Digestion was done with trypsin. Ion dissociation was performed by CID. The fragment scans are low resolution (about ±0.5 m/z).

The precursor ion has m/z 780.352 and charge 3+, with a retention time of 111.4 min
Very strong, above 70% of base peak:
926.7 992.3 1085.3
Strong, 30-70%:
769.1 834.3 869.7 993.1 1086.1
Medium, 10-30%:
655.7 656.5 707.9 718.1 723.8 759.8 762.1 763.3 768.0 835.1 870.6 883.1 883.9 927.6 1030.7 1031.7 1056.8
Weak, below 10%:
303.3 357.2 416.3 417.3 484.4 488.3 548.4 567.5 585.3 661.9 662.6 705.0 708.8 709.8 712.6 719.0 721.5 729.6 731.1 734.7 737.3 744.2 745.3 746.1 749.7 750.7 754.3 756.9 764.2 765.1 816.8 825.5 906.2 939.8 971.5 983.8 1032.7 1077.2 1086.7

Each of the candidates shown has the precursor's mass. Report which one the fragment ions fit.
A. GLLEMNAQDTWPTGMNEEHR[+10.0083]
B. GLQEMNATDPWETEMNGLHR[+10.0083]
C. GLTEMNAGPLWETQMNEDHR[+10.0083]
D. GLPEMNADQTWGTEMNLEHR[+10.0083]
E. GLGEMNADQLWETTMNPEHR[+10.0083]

Answer: E

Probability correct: 0.98
Ions assigned:
* 357.2 = b4
* 488.3 = b5
* 548.4 = y4
* 655.7 = y10++
* 661.9 = y16+++
* 712.6 = y11++
* 834.3 = y13++
* 869.7 = y14++
* 926.7 = y15++
* 992.3 = y16++
* 1056.8 = y17++
* 1085.3 = y18++